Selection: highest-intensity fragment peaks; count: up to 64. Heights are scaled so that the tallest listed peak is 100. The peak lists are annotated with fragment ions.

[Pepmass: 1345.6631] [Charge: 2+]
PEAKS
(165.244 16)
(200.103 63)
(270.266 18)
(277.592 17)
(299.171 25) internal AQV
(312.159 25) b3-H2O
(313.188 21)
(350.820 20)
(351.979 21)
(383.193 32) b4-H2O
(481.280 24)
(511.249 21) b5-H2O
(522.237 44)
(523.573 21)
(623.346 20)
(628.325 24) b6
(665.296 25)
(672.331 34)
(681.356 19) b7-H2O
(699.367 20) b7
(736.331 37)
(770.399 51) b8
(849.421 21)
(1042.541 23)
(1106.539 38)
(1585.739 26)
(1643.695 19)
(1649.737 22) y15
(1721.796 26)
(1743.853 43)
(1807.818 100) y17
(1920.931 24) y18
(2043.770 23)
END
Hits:
* ESIAQVAAISATDEEVGSLIAEAMER, 60%
* something else, 40%
Neutral mass: 2689.312 Da

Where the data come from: The origin of the sample is Bacillus subtilis subsp. subtilis str. 168. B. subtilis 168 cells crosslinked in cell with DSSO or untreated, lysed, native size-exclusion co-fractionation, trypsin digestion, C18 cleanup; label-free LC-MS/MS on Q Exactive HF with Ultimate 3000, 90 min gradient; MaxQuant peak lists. Conditions of this sample: strain: 168. Enzyme: trypsin.